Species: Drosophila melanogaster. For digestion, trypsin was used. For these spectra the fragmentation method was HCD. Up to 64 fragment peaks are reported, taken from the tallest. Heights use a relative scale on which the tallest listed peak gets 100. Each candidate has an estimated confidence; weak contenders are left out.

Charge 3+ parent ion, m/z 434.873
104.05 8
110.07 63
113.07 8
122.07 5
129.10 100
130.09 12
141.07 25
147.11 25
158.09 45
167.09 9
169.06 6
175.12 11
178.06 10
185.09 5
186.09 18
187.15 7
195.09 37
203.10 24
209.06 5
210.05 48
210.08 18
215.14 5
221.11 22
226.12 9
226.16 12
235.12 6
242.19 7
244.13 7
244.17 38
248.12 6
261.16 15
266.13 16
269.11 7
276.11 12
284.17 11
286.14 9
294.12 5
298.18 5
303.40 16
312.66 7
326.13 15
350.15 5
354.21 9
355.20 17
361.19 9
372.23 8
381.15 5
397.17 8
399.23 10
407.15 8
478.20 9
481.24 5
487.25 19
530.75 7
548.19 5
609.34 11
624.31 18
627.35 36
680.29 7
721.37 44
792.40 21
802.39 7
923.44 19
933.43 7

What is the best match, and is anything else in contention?
NAGHMAPHDQPK (firm, 99%)

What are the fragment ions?
| m/z | ion |
|---|---|
| 147.11 | y1 |
| 244.17 | y2 |
| 372.23 | y3 |
| 487.25 | y4 |
| 244.13 | y4(2+) |
| 624.31 | y5 |
| 312.66 | y5(2+) |
| 721.37 | y6 |
| 361.19 | y6(2+) |
| 792.40 | y7 |
| 923.44 | y8 |
| 530.75 | y9(2+) |
| 186.09 | b2 |
| 129.10 | y1-H2O |
| 130.09 | y1-NH3 |
| 226.16 | y2-H2O |
| 354.21 | y3-H2O |
| 355.20 | y3-NH3 |
| 169.06 | b2-NH3 |
| 158.09 | a2 |
| 266.13 | internal AGH |
| 326.13 | internal GHM |
| 350.15 | internal PHD |
| 381.15 | internal HDQ |
| 397.17 | internal AGHM |
| 104.05 | M immonium |
| 110.07 | H immonium |

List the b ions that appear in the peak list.
b2.

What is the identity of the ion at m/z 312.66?
m/z 312.66 is labelled y5(2+), which refers to the last 5 residues (HDQPK), charge 2+.

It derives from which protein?
Carboxypeptidase (anon-WO02059370.13, Q9VDT5), residues 457 to 468.